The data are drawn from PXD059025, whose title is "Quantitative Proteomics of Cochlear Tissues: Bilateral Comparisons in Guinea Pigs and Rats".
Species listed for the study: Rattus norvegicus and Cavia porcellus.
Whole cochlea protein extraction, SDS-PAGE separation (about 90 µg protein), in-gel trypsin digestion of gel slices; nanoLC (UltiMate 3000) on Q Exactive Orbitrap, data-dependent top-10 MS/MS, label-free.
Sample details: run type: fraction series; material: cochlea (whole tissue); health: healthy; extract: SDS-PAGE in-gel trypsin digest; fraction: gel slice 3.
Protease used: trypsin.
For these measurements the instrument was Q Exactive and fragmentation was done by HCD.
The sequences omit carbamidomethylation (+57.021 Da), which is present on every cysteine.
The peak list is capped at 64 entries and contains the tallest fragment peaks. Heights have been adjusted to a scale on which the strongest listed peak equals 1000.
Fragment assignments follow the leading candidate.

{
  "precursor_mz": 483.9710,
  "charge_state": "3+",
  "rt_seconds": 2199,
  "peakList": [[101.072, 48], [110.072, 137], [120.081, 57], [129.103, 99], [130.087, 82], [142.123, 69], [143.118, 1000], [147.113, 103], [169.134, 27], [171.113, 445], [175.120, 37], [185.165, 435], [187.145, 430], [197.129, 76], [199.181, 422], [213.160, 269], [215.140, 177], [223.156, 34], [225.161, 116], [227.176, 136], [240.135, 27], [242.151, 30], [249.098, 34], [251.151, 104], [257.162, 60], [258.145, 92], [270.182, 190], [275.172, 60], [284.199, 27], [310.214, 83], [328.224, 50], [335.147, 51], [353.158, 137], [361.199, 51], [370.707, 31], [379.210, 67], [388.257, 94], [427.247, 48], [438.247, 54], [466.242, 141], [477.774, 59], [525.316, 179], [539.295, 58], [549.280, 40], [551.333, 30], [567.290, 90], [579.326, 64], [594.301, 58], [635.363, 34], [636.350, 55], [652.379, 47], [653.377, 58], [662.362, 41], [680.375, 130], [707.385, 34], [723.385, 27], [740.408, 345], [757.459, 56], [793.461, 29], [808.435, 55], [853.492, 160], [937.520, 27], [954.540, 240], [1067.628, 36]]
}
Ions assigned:
147.113 → y1
275.172 → y2
388.257 → y3
525.316 → y4
653.377 → y5
740.408 → y6
370.707 → y6²⁺
853.492 → y7
427.247 → y7²⁺
954.540 → y8
477.774 → y8²⁺
1067.628 → y9
171.113 → b2
270.182 → b3
129.103 → y1-H2O
130.087 → y1-NH3
257.162 → y2-H2O
258.145 → y2-NH3
636.350 → y5-NH3
723.385 → y6-NH3
937.520 → y8-NH3
143.118 → a2
185.165 → internal LV-CO
187.145 → internal IT-CO
197.129 → internal IT-H2O
199.181 → internal LI-CO
213.160 → internal LV
215.140 → internal IT
223.156 → internal HL-CO
227.176 → internal LI
242.151 → internal LQ
251.151 → internal HL
310.214 → internal LIT-H2O
328.224 → internal LIT
335.147 → internal SQH-H2O
353.158 → internal SQH
379.210 → internal QHL
466.242 → internal LSQH
101.072 → imm. Q
110.072 → imm. H
Top candidate: GLVLITLSQHLQK
Chance of being right: 99%
Modifications: none; Formula: C66H116N18O18; Calculated monoisotopic mass: 1448.8715 Da; Backbone bonds with an ion: 11 of 12; Taxon: Cavia porcellus